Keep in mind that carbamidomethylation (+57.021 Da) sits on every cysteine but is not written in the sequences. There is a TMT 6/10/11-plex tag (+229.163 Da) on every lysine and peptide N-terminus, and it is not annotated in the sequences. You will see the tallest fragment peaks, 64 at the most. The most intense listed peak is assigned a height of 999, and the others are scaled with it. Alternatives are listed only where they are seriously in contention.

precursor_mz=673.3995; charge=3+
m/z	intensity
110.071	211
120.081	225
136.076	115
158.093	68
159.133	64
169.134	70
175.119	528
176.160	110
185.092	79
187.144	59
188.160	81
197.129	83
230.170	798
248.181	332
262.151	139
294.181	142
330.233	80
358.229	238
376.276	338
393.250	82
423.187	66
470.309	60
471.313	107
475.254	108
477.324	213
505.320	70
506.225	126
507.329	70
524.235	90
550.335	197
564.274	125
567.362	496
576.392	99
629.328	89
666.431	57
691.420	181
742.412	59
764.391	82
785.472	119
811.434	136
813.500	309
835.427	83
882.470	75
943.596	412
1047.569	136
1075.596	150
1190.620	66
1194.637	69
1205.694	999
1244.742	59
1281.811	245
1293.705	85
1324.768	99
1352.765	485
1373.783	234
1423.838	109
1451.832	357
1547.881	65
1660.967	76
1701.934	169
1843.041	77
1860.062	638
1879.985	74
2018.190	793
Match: QLKDFDFVPPVVR
Posterior probability: 0.99
Modifications: only the fixed ones
Molecular formula: C90[13C]8H154N20[15N]2O23
Precursor error: +0.0 ppm
Backbone bonds with an ion: 9 of 12
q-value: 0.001
Source protein: Complement C3 (C3, P01024)
Position in protein: 1242-1254
Neutral mass: 2017.177 Da
Assigned peaks: 120.081 (immonium F), 158.093 (y1-NH3+), 169.134 (int(VP-CO)), 175.119 (y1+), 197.129 (int(VP)), 230.170 (cleaved tag), 294.181 (int(VPP)), 330.233 (a1+), 358.229 (b1+), 393.250 (int(VPPV)), 470.309 (y4+), 471.313 (b2+), 550.335 (y5-NH3+), 567.362 (y5+), 666.431 (y6+), 813.500 (y7+), 943.596 (b4+), 1075.596 (y9+), 1190.620 (y10+), 1205.694 (b6+), 1324.768 (a7+), 1352.765 (b7+), 1423.838 (a8+), 1451.832 (b8+), 1547.881 (y11+), 1660.967 (y12+), 2018.190 (p+)

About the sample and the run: Sample: Homo sapiens. The enzyme used for digestion was trypsin. Acquisition instrument: Q Exactive HF-X. The peak lists were processed by MaxQuant, which moves fragments of known charge to their 1+ m/z.